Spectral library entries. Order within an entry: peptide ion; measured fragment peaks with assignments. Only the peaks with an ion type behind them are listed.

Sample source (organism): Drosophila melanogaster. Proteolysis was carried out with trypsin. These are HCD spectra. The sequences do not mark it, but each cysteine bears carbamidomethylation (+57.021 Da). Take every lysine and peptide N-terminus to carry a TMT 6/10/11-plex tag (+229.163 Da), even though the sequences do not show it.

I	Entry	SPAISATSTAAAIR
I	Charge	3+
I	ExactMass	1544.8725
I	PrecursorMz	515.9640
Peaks
(115.087, 6) [int AA-CO]
(141.102, 9) [int PA-CO]
(143.082, 11) [int AA]
(145.097, 19) [int AT-CO]
(155.082, 5) [int AT-H2O]
(157.134, 5) [int AI-CO]
(158.093, 12) [y1-NH3]
(169.097, 9) [int PA]
(173.092, 15) [int AT]
(175.119, 41) [y1]
(185.129, 6) [int AI]
(214.119, 9) [int AAA]
(230.170, 47) [cleaved tag]
(244.130, 8) [int TAA]
(271.176, 14) [y2-NH3]
(288.203, 4) [y2]
(289.208, 9) [a1]
(317.202, 38) [b1]
(342.214, 5) [y3-NH3]
(359.240, 9) [y3]
(430.277, 18) [y4]
(457.297, 29) [a3]
(484.289, 4) [y5-NH3]
(485.292, 100) [b3]
(501.312, 22) [y5]
(602.362, 15) [y6]
(667.398, 20) [b5-H2O]
(685.408, 13) [b5]
(689.395, 16) [y7]
(756.446, 4) [b6]
(790.442, 15) [y8]
(861.480, 6) [y9]
Confidence: 99%

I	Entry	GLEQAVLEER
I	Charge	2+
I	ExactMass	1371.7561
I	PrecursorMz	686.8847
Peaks
(101.071, 10) [immonium Q]
(102.055, 8) [immonium E]
(158.093, 18) [y1-NH3]
(175.119, 100) [y1]
(230.170, 46) [cleaved tag]
(240.098, 12) [int EQ-H2O]
(258.109, 16) [int EQ]
(259.197, 15) [a1]
(287.135, 15) [y2-NH3]
(287.192, 27) [b1]
(299.172, 9) [int QAV]
(304.161, 56) [y2]
(372.281, 21) [a2]
(400.276, 33) [b2]
(529.318, 41) [b3]
(657.378, 58) [b4]
(700.419, 15) [a5]
(728.415, 46) [b5]
(827.483, 12) [b6]
Confidence: 99%

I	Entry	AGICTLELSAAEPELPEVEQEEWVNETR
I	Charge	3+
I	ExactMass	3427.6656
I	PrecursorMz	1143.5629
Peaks
(175.119, 24) [y1]
(199.108, 33) [int EP-CO]
(201.088, 8) [int AE]
(201.124, 7) [int LS]
(215.140, 7) [int TL]
(227.103, 91) [int EP]
(230.114, 6) [int SAA]
(230.170, 19) [cleaved tag]
(243.134, 12) [int LE]
(276.167, 19) [y2]
(326.172, 17) [int PEV]
(340.188, 21) [int PEL]
(443.320, 8) [a3]
(455.215, 9) [int PEVE]
(471.314, 13) [b3]
(519.253, 21) [y4]
(618.322, 10) [y5]
(631.345, 23) [b4]
(714.384, 11) [b5-H2O]
(732.393, 63) [b5]
(804.402, 17) [y6]
(817.484, 8) [a6]
(845.478, 52) [b6]
(933.443, 14) [y7]
(946.527, 10) [a7]
(974.521, 100) [b7]
(1062.485, 13) [y8]
(1087.605, 26) [b8]
(1156.623, 11) [b9-H2O]
(1173.516, 9) [y9-NH3]
(1174.638, 21) [b9]
(1190.546, 20) [y9]
(1227.662, 16) [b10-H2O]
(1245.675, 16) [b10]
(1301.577, 6) [y10-H2O]
(1316.711, 25) [b11]
(1319.589, 26) [y10]
(1417.764, 6) [a12]
(1418.657, 18) [y11]
(1445.755, 33) [b12]
(1547.701, 10) [y12]
(1644.753, 79) [y13]
(1757.833, 6) [y14]
(1983.932, 35) [y16]
Confidence: 99%

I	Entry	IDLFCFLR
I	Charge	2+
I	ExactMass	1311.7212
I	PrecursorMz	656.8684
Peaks
(112.087, 10) [immonium R-NH3]
(120.081, 100) [immonium F]
(133.043, 25) [immonium C(cam)]
(158.093, 16) [y1-NH3]
(175.119, 68) [y1]
(230.171, 94) [cleaved tag]
(271.177, 11) [y2-NH3]
(315.260, 23) [a1]
(343.255, 46) [b1]
(418.247, 6) [y3-NH3]
(421.191, 8) [int LFC]
(458.283, 51) [b2]
(543.372, 82) [a3]
(571.367, 49) [b3]
(690.440, 12) [a4]
(718.435, 41) [b4]
(742.373, 9) [y5]
(850.473, 17) [a5]
(855.457, 52) [y6]
(878.465, 29) [b5]
(970.483, 24) [y7]
(997.541, 10) [a6]
(1025.532, 9) [b6]
Confidence: 99%